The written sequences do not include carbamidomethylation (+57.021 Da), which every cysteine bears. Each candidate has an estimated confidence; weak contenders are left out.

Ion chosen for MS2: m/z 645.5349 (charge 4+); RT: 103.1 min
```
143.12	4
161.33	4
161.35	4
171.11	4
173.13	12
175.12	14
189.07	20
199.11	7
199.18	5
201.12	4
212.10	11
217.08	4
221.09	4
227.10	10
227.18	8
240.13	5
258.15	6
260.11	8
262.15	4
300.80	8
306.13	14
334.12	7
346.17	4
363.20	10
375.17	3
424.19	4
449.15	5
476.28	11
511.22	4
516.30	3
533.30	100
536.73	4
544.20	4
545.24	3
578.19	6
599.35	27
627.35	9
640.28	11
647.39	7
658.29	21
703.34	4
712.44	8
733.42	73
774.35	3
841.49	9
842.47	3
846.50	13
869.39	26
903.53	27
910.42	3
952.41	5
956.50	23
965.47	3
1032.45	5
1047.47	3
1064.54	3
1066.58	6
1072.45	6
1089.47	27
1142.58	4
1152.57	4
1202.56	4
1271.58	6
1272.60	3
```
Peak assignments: b(2) (189.07), y(2)-H2O (217.08), b(3) (260.11), y(5) (544.20), y(9) (952.41), y(19) 2+ (1047.47)
Assignment: MGAPESGMAEYLFDKHTLGHGDES
Posterior probability: 0.60
Another precursor seems to contribute: M(ox)WDELPEVVR/2 at m/z 645.31, with y(1) (175.12), b(2) (334.12), b(3) (449.15), b(4) (578.19), y(5) (599.35), y(6) (712.44), y(8) (956.50), y(9) (1142.58)

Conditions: The sample was taken from Rattus norvegicus. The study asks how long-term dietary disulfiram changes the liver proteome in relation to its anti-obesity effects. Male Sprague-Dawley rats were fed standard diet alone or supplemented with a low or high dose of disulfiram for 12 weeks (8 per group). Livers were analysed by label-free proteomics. Recorded for this sample: strain: Sprague-Dawley; material: liver; treatment: disulfiram; dose: 100 mg/kg body weight; medium: standard diet; time: 12 weeks. Digestion enzyme: trypsin. Spectra were recorded on Q Exactive using HCD fragmentation.